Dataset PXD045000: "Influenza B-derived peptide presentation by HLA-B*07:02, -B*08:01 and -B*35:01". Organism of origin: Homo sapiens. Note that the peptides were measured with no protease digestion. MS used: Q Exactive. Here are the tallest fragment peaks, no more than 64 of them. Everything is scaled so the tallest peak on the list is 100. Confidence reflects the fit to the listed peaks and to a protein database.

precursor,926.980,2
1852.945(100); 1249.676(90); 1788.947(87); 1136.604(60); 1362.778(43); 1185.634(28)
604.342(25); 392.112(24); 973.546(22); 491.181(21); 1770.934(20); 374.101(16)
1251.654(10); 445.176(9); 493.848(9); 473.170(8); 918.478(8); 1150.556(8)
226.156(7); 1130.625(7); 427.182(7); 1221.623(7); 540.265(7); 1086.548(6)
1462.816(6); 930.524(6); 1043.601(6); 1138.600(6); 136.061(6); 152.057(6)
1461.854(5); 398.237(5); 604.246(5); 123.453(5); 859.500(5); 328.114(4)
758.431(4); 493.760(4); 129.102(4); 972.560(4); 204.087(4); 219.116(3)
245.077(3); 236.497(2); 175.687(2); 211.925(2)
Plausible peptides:
1. EDM(ox)VIIYNRVPKTAST - 99%
Elemental formula: C80H133N21O27S | Calculated mass: 1851.9400 Da | Share of listed intensity explained: 51% | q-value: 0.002 | Protein: Heparan sulfate 2-O-sulfotransferase 1 (HS2ST1, Q7LGA3) | Location: 72-87 | Neutral mass: 1851.945 Da | Residues whose order the peaks leave open: E1-D2, V10-T16
Peak annotations:
226.156	internal PK
245.077	b2
328.114	b3-CH4SO
374.101	b3-H2O
392.112	b3
398.237	internal PKTA
427.182	b4-CH4SO
473.170	b4-H2O
491.181	b4
540.265	b5-CH4SO
859.500	y8
973.546	y9
1136.604	y10
1150.556	b9
1185.634	b10-CH4SO
1362.778	y12
1461.854	y13
1852.945	precursor